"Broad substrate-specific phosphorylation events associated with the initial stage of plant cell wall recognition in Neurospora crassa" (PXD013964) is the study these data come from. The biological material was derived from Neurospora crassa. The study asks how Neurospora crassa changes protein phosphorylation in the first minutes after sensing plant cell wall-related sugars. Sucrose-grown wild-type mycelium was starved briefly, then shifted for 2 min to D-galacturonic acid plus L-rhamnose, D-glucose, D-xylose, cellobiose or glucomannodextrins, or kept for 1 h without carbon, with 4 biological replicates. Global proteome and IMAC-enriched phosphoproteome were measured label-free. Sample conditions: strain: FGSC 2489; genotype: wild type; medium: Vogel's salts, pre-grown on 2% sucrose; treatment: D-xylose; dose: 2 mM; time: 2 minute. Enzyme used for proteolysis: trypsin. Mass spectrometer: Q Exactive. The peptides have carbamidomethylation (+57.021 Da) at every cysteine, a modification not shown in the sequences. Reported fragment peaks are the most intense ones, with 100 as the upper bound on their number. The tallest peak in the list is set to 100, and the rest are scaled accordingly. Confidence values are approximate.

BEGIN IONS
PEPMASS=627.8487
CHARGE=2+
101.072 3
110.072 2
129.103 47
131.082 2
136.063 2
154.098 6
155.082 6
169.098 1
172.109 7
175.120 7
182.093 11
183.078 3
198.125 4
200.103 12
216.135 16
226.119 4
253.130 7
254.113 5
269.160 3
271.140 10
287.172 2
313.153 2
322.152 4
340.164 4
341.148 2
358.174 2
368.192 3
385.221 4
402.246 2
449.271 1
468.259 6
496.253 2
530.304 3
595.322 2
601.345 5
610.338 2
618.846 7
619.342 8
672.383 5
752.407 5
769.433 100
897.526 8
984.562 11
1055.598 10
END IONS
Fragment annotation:
| m/z | ion |
|---|---|
| 769.433 | y_7 |
| 216.135 | internal SK |
| 200.103 | b_2 |
| 984.562 | y_9 |
| 182.093 | b_2-H2O |
| 1055.598 | y_10 |
| 271.140 | b_3 |
| 897.526 | y_8 |
| 619.342 | p-NH3²⁺ |
| 172.109 | a_2 |
| 175.120 | y_1 |
| 253.130 | b_3-H2O |
| 618.846 | p-H2O²⁺ |
| 468.259 | b_5-H2O |
| 672.383 | y_6 |
| 752.407 | y_7-NH3 |
| 254.113 | b_3-NH3 |
| 601.345 | y_5 |
| 198.125 | internal SK-H2O |
| 385.221 | y_7²⁺ |
| 340.164 | b_4-H2O |
| 269.160 | internal ASK-H2O |
| 530.304 | y_4 |
| 101.072 | a_1 |
| 368.192 | internal PAAQ |
| 183.078 | b_2-NH3 |
| 341.148 | b_4-NH3 |
| 595.322 | internal PAAQQV |
| 402.246 | y_3 |
| 496.253 | internal PAAQQ |
| 358.174 | b_4 |
| 287.172 | internal ASK |
| 169.098 | internal PA |
| 449.271 | y_8²⁺ |
Suggested sequence: QAASKPAAQQVR
Reliability: 99%
Modified residues: none
Chemical formula: C52H91N19O17
Error: -0.9 ppm
Matched intensity: 79%
Cleavages seen: 9 of 11
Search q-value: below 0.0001
Organism: Neurospora crassa
Neutral mass: 1253.683 Da
Order not fixed by the main ion series: Q1-A2, Q10-V11